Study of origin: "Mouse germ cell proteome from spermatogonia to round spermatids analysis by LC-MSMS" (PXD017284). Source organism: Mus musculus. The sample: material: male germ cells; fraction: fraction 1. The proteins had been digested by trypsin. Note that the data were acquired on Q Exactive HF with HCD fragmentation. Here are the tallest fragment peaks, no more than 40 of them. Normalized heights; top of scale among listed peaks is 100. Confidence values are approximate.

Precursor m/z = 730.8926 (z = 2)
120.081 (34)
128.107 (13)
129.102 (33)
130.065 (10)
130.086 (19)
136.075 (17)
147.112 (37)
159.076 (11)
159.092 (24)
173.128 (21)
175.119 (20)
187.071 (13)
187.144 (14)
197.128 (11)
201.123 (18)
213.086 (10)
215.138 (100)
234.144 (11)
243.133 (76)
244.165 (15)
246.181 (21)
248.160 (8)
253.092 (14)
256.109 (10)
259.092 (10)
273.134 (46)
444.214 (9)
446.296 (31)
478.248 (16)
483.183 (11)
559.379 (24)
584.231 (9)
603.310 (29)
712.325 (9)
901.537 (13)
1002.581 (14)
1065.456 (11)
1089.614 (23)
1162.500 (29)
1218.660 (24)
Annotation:
y1: 147.112
y2: 246.181
y4: 446.296
y5: 559.379
y8: 901.537
y9: 1002.581
y10: 1089.614
y11: 1218.660
b2: 243.133
y1-H2O: 129.102
y1-NH3: 130.086
a2: 215.138
internal-LS-CO: 173.128
internal-LS: 201.123
internal-EE: 259.092
Likeliest peptide: LEESTDNILSIVK (confident)
Modified residues: none | Backbone bonds with an ion: 8 of 12 | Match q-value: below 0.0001 | Organism: Mus musculus | Order not shown by the fragments: L1-E2, D6-I8, S10-I11